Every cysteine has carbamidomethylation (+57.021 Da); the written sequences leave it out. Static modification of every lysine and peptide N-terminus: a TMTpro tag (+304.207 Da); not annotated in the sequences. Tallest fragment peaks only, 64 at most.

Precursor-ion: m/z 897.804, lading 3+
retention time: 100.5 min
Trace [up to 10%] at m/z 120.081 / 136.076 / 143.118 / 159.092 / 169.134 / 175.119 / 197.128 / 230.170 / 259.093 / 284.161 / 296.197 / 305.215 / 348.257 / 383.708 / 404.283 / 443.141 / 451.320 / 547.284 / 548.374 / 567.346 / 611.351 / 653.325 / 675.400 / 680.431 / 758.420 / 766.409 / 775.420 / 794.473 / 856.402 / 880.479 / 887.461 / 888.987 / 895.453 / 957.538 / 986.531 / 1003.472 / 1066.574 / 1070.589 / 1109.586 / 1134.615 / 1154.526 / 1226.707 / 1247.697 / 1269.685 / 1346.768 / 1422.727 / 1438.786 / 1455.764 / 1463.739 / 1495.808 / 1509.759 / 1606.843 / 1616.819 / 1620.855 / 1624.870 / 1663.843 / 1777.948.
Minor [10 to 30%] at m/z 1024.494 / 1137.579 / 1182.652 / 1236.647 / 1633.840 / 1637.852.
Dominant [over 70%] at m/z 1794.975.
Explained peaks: 120.081 [Imm-F]; 159.092 [Imm-W]; 284.161 [int(SPV)]; 296.197 [int(PVV)]; 305.215 [tag ion]; 451.320 [y1]; 611.351 [y2]; 653.325 [b3]; 758.420 [y3]; 766.409 [b4]; 887.461 [y4]; 895.453 [b5]; 986.531 [y5]; 1024.494 [b6]; 1109.586 [a7]; 1137.579 [b7]; 1182.652 [y7]; 1236.647 [b8]; 1269.685 [y8]; 1422.727 [b9]; 1455.764 [y9]; 1509.759 [b10]
Best match: STCLEELVWSPVVEFCK (prob. 0.99)
Modified residues: only the fixed ones
Elemental formula: C109[13C]14H193N23[15N]4O35S2
Intensity explained: 36%
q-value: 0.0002
Residues the ladder does not order: S1-C3, P11-V12

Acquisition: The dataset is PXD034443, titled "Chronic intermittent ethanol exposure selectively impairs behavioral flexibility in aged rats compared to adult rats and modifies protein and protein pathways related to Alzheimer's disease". Organism: Rattus norvegicus. The protein sample was treated with trypsin for digestion. Instrument for these spectra: Q Exactive HF.